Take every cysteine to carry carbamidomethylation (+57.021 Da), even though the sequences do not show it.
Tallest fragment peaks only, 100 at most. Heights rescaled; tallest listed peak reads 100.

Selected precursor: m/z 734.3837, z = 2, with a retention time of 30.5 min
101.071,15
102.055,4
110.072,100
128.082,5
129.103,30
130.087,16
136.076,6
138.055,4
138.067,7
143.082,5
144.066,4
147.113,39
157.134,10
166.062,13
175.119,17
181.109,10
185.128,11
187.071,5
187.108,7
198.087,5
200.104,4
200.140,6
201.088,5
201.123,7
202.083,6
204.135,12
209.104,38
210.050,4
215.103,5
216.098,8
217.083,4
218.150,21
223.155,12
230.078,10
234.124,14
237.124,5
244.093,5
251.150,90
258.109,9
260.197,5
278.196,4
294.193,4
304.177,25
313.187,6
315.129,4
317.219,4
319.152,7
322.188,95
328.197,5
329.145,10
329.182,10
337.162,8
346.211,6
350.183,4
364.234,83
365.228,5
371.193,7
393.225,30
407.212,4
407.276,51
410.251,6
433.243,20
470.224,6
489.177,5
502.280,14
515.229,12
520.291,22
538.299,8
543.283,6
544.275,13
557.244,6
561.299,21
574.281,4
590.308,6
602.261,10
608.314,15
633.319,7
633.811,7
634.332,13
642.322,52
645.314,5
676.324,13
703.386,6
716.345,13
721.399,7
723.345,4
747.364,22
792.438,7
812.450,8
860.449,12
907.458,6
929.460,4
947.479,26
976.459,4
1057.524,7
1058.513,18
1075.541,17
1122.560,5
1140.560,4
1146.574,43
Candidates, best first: {"ALHAQSIADQSQAK": "99%"}
PTMs: none
Elemental formula: C61H102N20O22
Calculated monoisotopic mass: 1466.7478 Da
Intensity explained: 67%
Bonds covered: 12 of 13
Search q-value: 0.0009
Species: Caenorhabditis elegans
Measured neutral mass: 1466.753 Da
Cleavage: one end was not made by the enzyme
Fragment assignments:
147.113  y1
218.150  y2
346.211  y3
433.243  y4
561.299  y5
676.324  y6
747.364  y7
860.449  y8
947.479  y9
1075.541  y10
1146.574  y11
642.322  y12²⁺
185.128  b2
322.188  b3
393.225  b4
608.314  b6
721.399  b7
792.438  b8
907.458  b9
1122.560  b11
129.103  y1-H2O
130.087  y1-NH3
200.140  y2-H2O
201.123  y2-NH3
328.197  y3-H2O
329.182  y3-NH3
544.275  y5-NH3
929.460  y9-H2O
1057.524  y10-H2O
1058.513  y10-NH3
633.319  y12-H2O²⁺
633.811  y12-NH3²⁺
304.177  b3-H2O
590.308  b6-H2O
703.386  b7-H2O
157.134  a2
294.193  a3
365.228  a4
181.109  int(HA-CO)
187.071  int(AD)
198.087  int(QS-H2O)
200.104  int(AQ)
209.104  int(HA)
216.098  int(QS)
223.155  int(LH-CO)
244.093  int(DQ)
251.150  int(LH)
315.129  int(ADQ)
337.162  int(HAQ)
101.071  imm. Q
110.072  imm. H

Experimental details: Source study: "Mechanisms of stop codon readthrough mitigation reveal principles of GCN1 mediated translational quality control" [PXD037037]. Organisms in this study: Caenorhabditis elegans and Homo sapiens. Protease for the digest: trypsin. MS2 spectra: HCD, acquired on Q Exactive HF.